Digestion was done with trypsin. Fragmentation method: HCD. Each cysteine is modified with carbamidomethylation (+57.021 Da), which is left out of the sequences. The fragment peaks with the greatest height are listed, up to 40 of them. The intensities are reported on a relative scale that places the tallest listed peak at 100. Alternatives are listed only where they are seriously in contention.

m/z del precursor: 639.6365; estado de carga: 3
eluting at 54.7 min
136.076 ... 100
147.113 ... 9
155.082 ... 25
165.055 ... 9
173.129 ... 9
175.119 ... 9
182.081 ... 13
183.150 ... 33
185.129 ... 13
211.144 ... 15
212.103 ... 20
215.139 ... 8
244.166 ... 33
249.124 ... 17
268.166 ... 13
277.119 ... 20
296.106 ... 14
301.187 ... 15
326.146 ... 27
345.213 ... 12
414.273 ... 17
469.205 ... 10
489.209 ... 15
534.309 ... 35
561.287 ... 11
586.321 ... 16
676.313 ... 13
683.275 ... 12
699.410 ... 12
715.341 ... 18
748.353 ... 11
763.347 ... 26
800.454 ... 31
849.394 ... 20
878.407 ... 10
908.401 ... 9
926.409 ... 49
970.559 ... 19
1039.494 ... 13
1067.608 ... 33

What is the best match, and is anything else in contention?
FELPNNYIYSDTDTPK
Estimated confidence: firm, 99%

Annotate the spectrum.
136.076 = immonium Y, 926.409 = y8, 244.166 = y2, 183.150 = internal-LP-CO, 326.146 = internal-PNN, 763.347 = y7, 277.119 = b2, 212.103 = internal-PN, 715.341 = b6, 249.124 = a2, 211.144 = internal-LP, 489.209 = internal-PNNY, 1039.494 = y9, 676.313 = y6, 345.213 = y3, 561.287 = y5, 878.407 = b7, 908.401 = y8-H2O, 147.113 = y1

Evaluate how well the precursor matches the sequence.
Taking 639.6353 as the calculated m/z, the error equals +1.9 ppm.

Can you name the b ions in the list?
b2, b6 and b7.

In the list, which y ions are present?
y1, y2, y3, y5, y6, y7, y8 and y9.